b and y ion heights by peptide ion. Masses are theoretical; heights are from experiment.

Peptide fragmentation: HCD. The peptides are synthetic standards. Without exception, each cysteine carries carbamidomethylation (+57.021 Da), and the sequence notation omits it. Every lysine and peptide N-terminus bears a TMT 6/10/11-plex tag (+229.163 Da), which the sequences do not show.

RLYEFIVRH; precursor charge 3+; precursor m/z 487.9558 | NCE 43
156.0768	100	y1
193.6393	20	b1++
250.1813	2	b2++
312.1779	4	y2
331.7130	4	b3++
386.2713	7	b1
396.2343	58	b4++
411.2463	14	y3
469.7685	50	b5++
524.3303	13	y4
526.3105	21	b6++
575.8447	6	b7++
662.4187	4	b3
671.3987	12	y5
791.4613	30	b4
800.4413	5	y6
938.5297	31	b5
963.5047	2	y7
1051.6138	9	b6
1076.5887	2	y8

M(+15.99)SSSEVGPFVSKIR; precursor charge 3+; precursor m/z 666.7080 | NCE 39
175.1190	90	y1
288.2030	12	y2
323.2341	7	y3++
366.7501	10	y4++
377.2056	16	b1
416.2843	12	y5++
464.2376	6	b2
538.3449	73	y7++
551.2697	7	b3
566.8557	100	y8++
616.3898	79	y9++
638.3017	11	b4
680.9111	15	y10++
724.4271	21	y11++
732.4929	32	y4
767.3443	32	b5
767.9432	70	y12++
811.4592	49	y13++
831.5613	17	y5
866.4127	5	b6
923.4341	13	b7
978.6298	11	y6
1075.6825	25	y7
1132.7040	43	y8
1231.7725	9	y9

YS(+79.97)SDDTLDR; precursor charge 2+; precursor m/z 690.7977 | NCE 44
175.1190	100	y1
290.1459	7	y2
393.2336	17	b1
403.2299	5	y3
504.2776	42	y4
619.3046	20	y5
734.3315	2	y6
821.3635	3	y7

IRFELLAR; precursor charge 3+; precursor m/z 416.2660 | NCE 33
175.1190	66	y1
246.1561	28	y2
250.1813	24	b2++
343.2543	17	b1
359.2401	100	y3
388.2368	54	b4++
444.7789	37	b5++
452.7718	7	y7++
472.3242	70	y4
501.3209	58	b6++
536.8395	44	b7++
601.3668	26	y5
748.4352	16	y6

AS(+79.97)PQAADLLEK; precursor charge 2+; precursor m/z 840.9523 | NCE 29
301.2073	36	b1
376.2757	72	y1
468.2057	81	b2
505.3183	24	y2
618.4024	15	y3
693.3170	14	b4
731.4865	59	y4
764.3541	14	b5
835.3912	10	b6
846.5134	15	y5
917.5505	21	y6
950.4182	18	b7
988.5876	17	y7
1213.6990	100	y9